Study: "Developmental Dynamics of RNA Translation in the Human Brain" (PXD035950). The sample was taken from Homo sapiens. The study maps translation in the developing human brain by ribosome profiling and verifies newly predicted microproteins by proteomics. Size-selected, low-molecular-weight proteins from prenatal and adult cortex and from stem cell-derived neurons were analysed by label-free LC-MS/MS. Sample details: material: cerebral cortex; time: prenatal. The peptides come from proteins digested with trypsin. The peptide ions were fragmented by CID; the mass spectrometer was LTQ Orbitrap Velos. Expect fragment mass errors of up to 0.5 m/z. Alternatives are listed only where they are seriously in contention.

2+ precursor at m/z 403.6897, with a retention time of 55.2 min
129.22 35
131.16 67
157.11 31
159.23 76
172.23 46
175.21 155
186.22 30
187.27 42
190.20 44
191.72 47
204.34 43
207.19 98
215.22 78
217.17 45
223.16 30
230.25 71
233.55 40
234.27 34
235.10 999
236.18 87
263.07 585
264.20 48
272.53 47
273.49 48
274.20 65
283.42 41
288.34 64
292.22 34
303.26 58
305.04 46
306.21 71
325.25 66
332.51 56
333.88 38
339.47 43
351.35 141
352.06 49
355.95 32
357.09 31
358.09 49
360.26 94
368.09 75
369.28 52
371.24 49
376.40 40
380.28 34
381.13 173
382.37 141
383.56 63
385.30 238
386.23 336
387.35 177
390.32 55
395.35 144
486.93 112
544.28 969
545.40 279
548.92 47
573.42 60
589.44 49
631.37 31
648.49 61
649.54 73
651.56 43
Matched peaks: 235.10 -> a(2)+, 263.07 -> b(2)+, 360.26 -> b(3)+, 390.32 -> y(3)+, 544.28 -> y(5)+
Call: M[+15.9949]DPGKDK (confidence 0.80)